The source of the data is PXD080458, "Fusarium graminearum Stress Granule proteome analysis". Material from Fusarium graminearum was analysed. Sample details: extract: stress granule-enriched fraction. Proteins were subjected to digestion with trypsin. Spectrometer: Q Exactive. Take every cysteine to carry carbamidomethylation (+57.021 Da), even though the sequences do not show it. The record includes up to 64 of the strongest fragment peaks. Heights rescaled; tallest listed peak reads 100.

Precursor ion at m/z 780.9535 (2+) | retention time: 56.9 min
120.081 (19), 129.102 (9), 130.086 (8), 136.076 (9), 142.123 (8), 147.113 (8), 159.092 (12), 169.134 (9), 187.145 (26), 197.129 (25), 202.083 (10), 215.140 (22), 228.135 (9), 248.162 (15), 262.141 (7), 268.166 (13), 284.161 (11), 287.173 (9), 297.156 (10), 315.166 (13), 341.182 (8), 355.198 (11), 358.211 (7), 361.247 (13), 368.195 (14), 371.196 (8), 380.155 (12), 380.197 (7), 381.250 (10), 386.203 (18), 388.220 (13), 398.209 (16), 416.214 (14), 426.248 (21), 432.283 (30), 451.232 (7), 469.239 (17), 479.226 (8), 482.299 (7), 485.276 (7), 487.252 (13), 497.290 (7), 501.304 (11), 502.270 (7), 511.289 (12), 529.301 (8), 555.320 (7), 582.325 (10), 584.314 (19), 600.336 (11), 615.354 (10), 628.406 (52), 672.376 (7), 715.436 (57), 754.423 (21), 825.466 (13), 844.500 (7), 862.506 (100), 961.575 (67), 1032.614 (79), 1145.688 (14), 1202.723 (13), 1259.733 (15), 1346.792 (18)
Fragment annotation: 147.113 is y1 +K | 248.162 is y2 +T | 361.247 is y3 +L | 432.283 is y4 +A | 628.406 is y6 +PV | 715.436 is y7 +S | 862.506 is y8 +F | 961.575 is y9 +V | 1032.614 is y10 +A | 1145.688 is y11 +L | 1202.723 is y12 +G | 1259.733 is y13 +G | 215.140 is b2 +LT | 416.214 is b5 +SGG | 529.301 is b6 +L | 600.336 is b7 +A | 129.102 is y1-H2O | 130.086 is y1-NH3 | 844.500 is y8-H2O | 197.129 is b2-H2O | 284.161 is b3-H2O | 341.182 is b4-H2O | 398.209 is b5-H2O | 511.289 is b6-H2O | 582.325 is b7-H2O | 187.145 is a2 | 388.220 is a5 | 501.304 is a6 | 202.083 is SGG internal | 228.135 is GGL internal | 268.166 is PVA internal | 315.166 is SGGL internal | 355.198 is SPVA internal | 381.250 is PVAL internal | 482.299 is PVALT internal | 120.081 is imm F
Assignment: LTSGGLAVFSPVALTK (very strong)
Modifications: none
Elemental formula: C72H121N17O21
Monoisotopic mass: 1559.8923 Da
Error: +0.1 ppm
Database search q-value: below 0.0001